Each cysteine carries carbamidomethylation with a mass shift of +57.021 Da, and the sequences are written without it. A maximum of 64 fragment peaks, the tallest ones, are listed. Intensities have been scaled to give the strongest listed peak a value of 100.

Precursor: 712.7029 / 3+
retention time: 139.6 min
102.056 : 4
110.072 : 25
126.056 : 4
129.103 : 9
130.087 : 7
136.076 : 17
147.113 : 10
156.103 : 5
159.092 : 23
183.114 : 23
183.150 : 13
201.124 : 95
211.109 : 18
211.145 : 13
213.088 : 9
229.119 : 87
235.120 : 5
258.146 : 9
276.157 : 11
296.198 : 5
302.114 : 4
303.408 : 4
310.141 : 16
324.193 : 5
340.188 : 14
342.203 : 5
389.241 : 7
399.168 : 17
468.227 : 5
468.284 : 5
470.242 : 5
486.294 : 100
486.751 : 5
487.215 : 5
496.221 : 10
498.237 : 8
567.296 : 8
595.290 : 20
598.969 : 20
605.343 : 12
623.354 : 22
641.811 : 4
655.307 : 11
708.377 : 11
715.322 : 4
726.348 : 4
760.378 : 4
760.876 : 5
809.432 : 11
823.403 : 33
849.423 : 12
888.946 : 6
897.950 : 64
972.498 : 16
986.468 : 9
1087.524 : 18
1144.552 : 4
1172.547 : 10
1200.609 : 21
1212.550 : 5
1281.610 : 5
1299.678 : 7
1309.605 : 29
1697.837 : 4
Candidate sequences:
#1 EVIPPDWVLDYWHPLEK, probability 0.99
PTMs: none | Matched intensity: 81% | Cleavages seen: 13 of 16 | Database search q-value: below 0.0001 | From protein: NADH dehydrogenase [ubiquinone] 1 beta subcomplex subunit 9 (ND-B22, Q9VJZ4) | Residues: 92-108 | Species: Drosophila melanogaster | Neutral mass: 2135.087 Da | Order not fixed by the main ion series: E1-V2, P5-W7
Identified fragments:
mz,ion
147.113,y1 +K
276.157,y2 +E
389.241,y3 +L
486.294,y4 +P
623.354,y5 +H
809.432,y6 +W
972.498,y7 +Y
486.751,y7(2+)
1087.524,y8 +D
1200.609,y9 +L
1299.678,y10 +V
1697.837,y13 +PDW
849.423,y13(2+)
897.950,y14(2+) +P
598.969,y14(3+)
229.119,b2 +EV
342.203,b3 +I
129.103,y1-H2O
130.087,y1-NH3
258.146,y2-H2O
468.284,y4-H2O
605.343,y5-H2O
888.946,y14-H2O(2+)
211.109,b2-H2O
324.193,b3-H2O
102.056,a1
201.124,a2
183.150,IP-CO internal
211.145,IP internal
213.088,PD internal
235.120,HP internal
302.114,DW internal
310.141,PPD internal
340.188,PLE internal
399.168,PDW internal
496.221,PPDW internal
498.237,PDWV internal
595.290,PPDWV internal
708.377,PPDWVL internal
726.348,PDWVLD internal
110.072,immonium H
136.076,immonium Y
159.092,immonium W

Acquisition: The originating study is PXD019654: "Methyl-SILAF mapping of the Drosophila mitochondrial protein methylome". The sample was obtained from Drosophila melanogaster. Proteolytic enzyme: trypsin. Frag. method: HCD.